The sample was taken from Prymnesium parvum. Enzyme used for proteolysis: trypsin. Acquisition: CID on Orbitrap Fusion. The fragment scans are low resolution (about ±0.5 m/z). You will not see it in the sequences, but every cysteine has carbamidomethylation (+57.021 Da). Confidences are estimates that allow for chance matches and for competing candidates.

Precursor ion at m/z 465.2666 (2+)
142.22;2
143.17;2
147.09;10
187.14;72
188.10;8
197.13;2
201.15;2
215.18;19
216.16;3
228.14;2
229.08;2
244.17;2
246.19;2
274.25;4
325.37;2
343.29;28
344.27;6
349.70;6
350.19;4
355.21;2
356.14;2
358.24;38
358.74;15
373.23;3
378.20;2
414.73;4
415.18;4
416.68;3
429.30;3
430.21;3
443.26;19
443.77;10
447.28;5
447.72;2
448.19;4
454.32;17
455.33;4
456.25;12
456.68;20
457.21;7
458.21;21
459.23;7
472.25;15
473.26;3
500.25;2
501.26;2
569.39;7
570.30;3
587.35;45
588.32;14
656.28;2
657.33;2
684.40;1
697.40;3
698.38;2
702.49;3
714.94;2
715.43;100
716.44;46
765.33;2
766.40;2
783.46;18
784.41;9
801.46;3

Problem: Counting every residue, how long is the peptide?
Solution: 8 residues long.

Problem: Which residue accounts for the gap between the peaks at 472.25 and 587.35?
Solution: That is a gap of 115.10, so it matches aspartate (D) (residue mass 115.03).

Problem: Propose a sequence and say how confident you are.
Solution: TIKDEPVK
Assignment confidence: 99%

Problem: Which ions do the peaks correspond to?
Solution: y1 = 147.09, a2 = 187.14, b2 = 215.18, y2 = 246.19, y3 or b3 = 343.29, y6++ = 358.24, y4-H2O = 454.32, precursor-H2O++ = 456.25, b4 = 458.21, b4 iso1 = 459.23, y4 = 472.25, y4 iso1 = 473.26, y5 = 587.35, y5 iso1 = 588.32, b6 = 684.40, y6-H2O = 697.40, y6 = 715.43, y6 iso1 = 716.44, b7 = 783.46, b7 iso1 = 784.41